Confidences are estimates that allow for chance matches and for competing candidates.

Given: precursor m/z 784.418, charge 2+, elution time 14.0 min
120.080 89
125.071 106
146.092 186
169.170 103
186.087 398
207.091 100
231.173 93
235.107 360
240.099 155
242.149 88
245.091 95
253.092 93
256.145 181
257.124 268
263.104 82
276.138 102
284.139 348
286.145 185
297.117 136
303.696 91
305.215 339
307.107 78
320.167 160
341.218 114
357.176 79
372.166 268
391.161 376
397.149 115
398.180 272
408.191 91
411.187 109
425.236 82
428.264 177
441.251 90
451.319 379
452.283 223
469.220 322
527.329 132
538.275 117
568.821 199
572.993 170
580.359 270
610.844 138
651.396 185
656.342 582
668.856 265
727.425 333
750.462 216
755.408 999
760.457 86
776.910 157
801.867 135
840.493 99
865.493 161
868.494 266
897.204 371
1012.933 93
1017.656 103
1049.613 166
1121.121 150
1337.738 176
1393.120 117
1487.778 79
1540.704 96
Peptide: DFQQLADVAEK(tmtpro) (almost certain, 99%)
Bond coverage: 8 of 10
Source protein: Maturin (MTURN, Q8N3F0)
Protein's organism: Homo sapiens
Precursor neutral mass: 1566.821 Da
Order not shown by the fragments: D1-F2, L5-A6
Ions assigned:
y1: 451.32
y2: 580.36
y3: 651.40
y4: 750.46
y5: 865.49
y7: 1049.61
b2: 263.10
b3: 391.16
b2-H2O: 245.09
a2: 235.11
imm. F: 120.08
whole tag: 305.22

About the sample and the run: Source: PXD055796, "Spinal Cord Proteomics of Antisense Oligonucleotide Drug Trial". The biological material was derived from Homo sapiens. Recorded for this sample: run type: fraction series; material: spinal cord tissue; extract: high-pH reversed-phase peptide fraction; fraction: 55. Digestion was done with trypsin. Acquired on Orbitrap Astral with HCD.